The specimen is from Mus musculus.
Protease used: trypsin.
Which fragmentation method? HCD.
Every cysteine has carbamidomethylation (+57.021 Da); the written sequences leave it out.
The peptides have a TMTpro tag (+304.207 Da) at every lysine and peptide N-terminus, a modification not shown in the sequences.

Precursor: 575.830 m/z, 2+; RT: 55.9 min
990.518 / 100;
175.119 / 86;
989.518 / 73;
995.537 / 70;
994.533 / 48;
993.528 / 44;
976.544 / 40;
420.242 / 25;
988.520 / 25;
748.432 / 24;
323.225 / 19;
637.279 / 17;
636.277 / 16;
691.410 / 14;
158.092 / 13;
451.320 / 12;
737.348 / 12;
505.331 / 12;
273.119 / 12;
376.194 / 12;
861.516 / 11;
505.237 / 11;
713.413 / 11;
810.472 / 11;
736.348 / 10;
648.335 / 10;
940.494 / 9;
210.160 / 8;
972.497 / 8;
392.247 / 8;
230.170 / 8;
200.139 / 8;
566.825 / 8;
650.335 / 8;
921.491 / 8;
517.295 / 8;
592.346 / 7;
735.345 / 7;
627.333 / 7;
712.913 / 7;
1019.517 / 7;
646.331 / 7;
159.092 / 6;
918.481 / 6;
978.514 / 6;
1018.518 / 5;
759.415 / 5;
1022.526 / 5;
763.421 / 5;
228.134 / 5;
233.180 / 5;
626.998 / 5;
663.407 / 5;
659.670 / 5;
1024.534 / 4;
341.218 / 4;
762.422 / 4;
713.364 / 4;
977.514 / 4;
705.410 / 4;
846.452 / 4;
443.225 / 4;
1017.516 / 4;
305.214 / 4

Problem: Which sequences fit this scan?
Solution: SLWGLDR
Estimated confidence: 0.99

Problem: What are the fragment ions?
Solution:
y1-NH3: 158.09
imm(W): 159.09
y1: 175.12
y2-NH3: 273.12
intact tag: 305.21
b1: 392.25
y4-NH3: 443.23
b2: 505.33
precursor-H2O²⁺: 566.83
y5: 646.33
b3: 691.41
b4: 748.43
y6: 759.42
b5: 861.52
b6: 976.54

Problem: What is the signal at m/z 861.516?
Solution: The peak at m/z 861.516 is assigned to b5, which represents the first 5 residues (SLWGL), charge 1+.